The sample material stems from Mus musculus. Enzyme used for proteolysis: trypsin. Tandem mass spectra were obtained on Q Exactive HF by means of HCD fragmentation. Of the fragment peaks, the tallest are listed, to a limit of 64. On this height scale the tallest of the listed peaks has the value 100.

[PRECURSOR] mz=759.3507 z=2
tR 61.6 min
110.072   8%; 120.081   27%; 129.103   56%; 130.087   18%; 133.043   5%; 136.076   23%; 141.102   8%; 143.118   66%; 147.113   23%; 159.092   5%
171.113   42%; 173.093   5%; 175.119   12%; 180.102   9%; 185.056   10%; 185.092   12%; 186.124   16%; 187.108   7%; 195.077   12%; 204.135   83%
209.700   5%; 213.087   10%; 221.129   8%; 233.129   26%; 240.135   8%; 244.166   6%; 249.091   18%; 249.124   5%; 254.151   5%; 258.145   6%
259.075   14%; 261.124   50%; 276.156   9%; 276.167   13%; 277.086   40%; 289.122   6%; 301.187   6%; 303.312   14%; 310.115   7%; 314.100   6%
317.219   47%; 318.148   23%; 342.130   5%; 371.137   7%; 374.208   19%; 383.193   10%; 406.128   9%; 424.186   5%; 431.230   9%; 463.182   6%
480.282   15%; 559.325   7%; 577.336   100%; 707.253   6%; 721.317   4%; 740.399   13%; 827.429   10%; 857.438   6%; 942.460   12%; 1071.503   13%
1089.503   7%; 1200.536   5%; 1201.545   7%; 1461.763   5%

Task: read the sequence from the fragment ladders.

Since the precursor at m/z 759.3507 has charge 2+, its neutral mass is 1516.687 Da.

From the C-terminus, the y series, with water plus one proton (19.018) as its origin:
y1 147.113: +128.095 = K
y2 204.135: +57.022 = G
y3 317.219: +113.084 = L/I
y4 480.282: +163.063 = Y
y5 577.336: +97.054 = P
y6 740.399: +163.063 = Y
y7 827.429: +87.030 = S
y8 942.460: +115.031 = D
y9 1071.503: +129.043 = E
y10 1200.536: +129.033 = E
Remaining mass between the last y ion and MH+: 317.16 = an open gap

Reading the b ions from the N-terminus, with a proton (1.007) as the start:
b2 171.113: +170.106 = maybe A + V, or G + L/I; order not shown
b3 318.148: +147.035 = M(+15.99)

Together the steps give <gap 170.106>M[Oxidation]EEDSYPYLGK, with each open stretch written as its mass. Read L as L or I.

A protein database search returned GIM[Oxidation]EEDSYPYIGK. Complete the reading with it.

The gap of 170.106 is GI, calculated 170.106.
Whole peptide: calculated 1516.676 Da, measured 1516.687.

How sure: secure, 99%
Labelled peaks: 129.103 (y1-H2O); 130.087 (y1-NH3); 136.076 (imm(Y)); 143.118 (a2); 147.113 (y1); 171.113 (b2); 186.124 (y2-H2O); 187.108 (y2-NH3); 204.135 (y2); 233.129 (int(YP-CO)); 249.091 (int(M[Oxidation]E-CO)); 254.151 (b3-CH4SO); 259.075 (int(M[Oxidation]E-H2O)); 261.124 (int(YP)); 277.086 (int(M[Oxidation]E)); 317.219 (y3); 318.148 (b3); 374.208 (int(PYI)); 383.193 (b4-CH4SO); 406.128 (int(M[Oxidation]EE)); 424.186 (int(YPY)); 431.230 (int(PYIG)); 463.182 (int(DSYP)); 480.282 (y4); 577.336 (y5); 740.399 (y6); 827.429 (y7); 942.460 (y8); 1071.503 (y9); 1200.536 (y10); 1201.545 (y10 iso1)